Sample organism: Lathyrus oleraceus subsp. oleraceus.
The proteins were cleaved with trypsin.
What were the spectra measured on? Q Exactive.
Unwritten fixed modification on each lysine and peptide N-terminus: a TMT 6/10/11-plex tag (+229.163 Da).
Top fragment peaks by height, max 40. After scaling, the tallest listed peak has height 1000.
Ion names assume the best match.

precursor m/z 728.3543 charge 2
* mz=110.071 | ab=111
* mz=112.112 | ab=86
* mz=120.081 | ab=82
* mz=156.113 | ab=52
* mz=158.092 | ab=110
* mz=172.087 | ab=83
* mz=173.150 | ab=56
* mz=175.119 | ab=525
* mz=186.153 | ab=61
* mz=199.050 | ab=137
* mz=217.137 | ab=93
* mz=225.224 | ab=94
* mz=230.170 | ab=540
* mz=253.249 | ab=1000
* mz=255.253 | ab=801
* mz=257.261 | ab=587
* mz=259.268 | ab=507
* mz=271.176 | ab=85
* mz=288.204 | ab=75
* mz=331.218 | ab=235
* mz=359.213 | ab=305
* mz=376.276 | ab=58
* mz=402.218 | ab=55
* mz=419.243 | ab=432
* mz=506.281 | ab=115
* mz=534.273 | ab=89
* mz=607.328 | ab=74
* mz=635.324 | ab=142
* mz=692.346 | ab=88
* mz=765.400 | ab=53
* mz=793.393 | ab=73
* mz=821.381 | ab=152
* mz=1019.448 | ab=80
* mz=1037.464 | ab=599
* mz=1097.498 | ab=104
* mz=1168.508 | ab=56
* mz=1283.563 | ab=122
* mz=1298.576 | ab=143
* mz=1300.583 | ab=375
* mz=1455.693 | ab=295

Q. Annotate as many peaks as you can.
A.
175.119	y1+
288.204	y2+
419.243	y3+
534.273	y4+
821.381	y7+
1097.498	y9+
359.213	b1+
506.281	b2+
635.324	b3+
692.346	b4+
793.393	b5+
1037.464	b7+
1168.508	b8+
158.092	y1-NH3+
271.176	y2-NH3+
402.218	y3-NH3+
1019.448	b7-H2O+
331.218	a1+
607.328	a3+
765.400	a5+
1455.693	prec+
120.081	F immonium
230.170	whole tag

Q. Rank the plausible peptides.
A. EFEGTEDMIR (secure, 99%)

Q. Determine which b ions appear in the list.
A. b1, b2, b3, b4, b5, b7 and b8.

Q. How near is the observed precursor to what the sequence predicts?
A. Theoretical m/z = 728.3530, thus error = +1.8 ppm.